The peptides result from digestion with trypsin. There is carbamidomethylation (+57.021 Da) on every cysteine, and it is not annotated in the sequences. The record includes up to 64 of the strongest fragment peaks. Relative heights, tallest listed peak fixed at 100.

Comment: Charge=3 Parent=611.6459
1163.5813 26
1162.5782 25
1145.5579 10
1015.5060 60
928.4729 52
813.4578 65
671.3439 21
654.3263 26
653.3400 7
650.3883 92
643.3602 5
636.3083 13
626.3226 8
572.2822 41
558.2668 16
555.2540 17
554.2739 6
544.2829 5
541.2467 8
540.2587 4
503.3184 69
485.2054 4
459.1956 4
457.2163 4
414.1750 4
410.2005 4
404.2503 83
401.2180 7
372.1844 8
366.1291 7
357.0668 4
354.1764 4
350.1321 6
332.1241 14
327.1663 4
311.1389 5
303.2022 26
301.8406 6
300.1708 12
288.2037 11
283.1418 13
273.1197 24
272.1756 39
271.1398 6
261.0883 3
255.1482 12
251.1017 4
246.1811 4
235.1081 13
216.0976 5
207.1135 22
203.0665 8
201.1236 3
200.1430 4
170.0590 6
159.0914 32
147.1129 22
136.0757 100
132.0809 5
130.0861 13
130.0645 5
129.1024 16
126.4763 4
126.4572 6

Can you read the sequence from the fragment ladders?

In neutral form, the 3+ precursor at m/z 611.6459 has a mass of 1831.916 Da.

y ions read from the C-terminal end; the starting point is water plus a proton (19.018):
y1 147.1129: +128.0951 = K
y2 246.1811: +99.0682 = V
y3 303.2022: +57.0211 = G
y4 404.2503: +101.0481 = T
y5 503.3184: +99.0681 = V
y6 650.3883: +147.0699 = F
y7 813.4578: +163.0695 = Y
y8 928.4729: +115.0151 = D
y9 1015.5060: +87.0331 = S
y10 1162.5782: +147.0722 = F
From the end of the y ladder to the whole peptide (MH+): 670.34 = an open gap

b series, read from the N-terminus, starting from a proton (1.007):
b2 300.1708: +299.1635 = a gap consistent with L/I + W
b3 401.2180: +101.0472 = T
b5 572.2822: +171.0642 = a gap consistent with G + N
b6 671.3439: +99.0617 = V

Putting the steps together: <gap 299.1635>T<gap 171.0642>VFSDYFVTGVK. This is not a full sequence.

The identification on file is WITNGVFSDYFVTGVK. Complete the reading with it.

WI accounts for the 299.1635 gap (calc. 299.163).
NG accounts for the 171.0642 gap (calc. 171.064).
Peptide mass: 1831.914 Da (calculated).

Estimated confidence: 99%
Interpreted peaks: 147.1129: y1, 246.1811: y2, 303.2022: y3, 404.2503: y4, 503.3184: y5, 650.3883: y6, 813.4578: y7, 928.4729: y8, 1015.5060: y9, 1162.5782: y10, 300.1708: b2, 401.2180: b3, 572.2822: b5, 671.3439: b6, 129.1024: y1-H2O, 130.0861: y1-NH3, 1145.5579: y10-NH3, 554.2739: b5-H2O, 555.2540: b5-NH3, 653.3400: b6-H2O, 654.3263: b6-NH3, 272.1756: a2, 643.3602: a6, 201.1236: int VT, 203.0665: int SD, 207.1135: int FS-CO, 216.0976: int TN, 235.1081: int FS, 271.1398: int NGV, 273.1197: int TNG, 283.1418: int YF-CO, 311.1389: int YF, 332.1241: int FSD-H2O, 350.1321: int FSD, 366.1291: int SDY, 372.1844: int TNGV, 136.0757: Imm-Y, 159.0914: Imm-W, 1163.5813: y10 iso1